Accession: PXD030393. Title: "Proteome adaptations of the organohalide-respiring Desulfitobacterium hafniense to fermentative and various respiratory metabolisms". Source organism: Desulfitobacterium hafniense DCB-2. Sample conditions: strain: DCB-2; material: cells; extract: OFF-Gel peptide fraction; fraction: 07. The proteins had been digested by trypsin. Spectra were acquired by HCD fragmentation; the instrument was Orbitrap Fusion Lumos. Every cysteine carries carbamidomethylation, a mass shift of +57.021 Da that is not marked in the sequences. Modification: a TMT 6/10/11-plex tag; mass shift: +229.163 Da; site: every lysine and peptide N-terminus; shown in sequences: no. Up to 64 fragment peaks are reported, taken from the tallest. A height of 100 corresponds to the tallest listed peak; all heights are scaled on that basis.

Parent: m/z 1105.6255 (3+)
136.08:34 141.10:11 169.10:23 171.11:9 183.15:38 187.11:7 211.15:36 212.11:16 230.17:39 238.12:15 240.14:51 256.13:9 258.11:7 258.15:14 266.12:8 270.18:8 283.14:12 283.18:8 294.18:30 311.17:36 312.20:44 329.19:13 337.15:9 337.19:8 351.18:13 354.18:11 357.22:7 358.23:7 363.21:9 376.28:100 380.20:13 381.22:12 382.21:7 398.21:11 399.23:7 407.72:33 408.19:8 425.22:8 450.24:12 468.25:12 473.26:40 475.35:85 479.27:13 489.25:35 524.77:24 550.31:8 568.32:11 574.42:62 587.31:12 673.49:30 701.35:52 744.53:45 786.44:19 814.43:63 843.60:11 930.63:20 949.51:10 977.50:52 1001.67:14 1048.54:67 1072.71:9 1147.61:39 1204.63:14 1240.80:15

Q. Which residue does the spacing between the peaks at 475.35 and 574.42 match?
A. gap=99.07; residue=valine (V); residue mass=99.07

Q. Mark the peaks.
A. y1 (376.28), y2 (475.35), y3 (574.42), y4 (673.49), y5 (744.53), y6 (843.60), y7 (930.63), y8 (1001.67), y9 (1072.71), y11 (1240.80), b2 (358.23), b3 (473.26), b4 (587.31), b5 (701.35), b6 (814.43), b7 (977.50), b8 (1048.54), b9 (1147.61), b10 (1204.63), a6 (786.44), a7 (949.51), PA-CO internal (141.10), PA internal (169.10), AV internal (171.11), PL-CO internal (183.15), SV internal (187.11), PL internal (211.15), NP internal (212.11), GTP-H2O internal (238.12), PAA internal (240.14), GTP internal (256.13), VGT internal (258.15), VAV internal (270.18), ANP internal (283.14), TPL-H2O internal (294.18), PAAA internal (311.17), TPL internal (312.20), AVGT internal (329.19), ANPA internal (354.18), SVAV internal (357.22), VANP internal (382.21), PAAAS internal (398.21), PLTS internal (399.23), Imm-Y (136.08), intact tag (230.17)

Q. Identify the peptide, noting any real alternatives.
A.
1) GADNNLYAVGTPLTSSVANPAAASVAVVVK, probability 0.99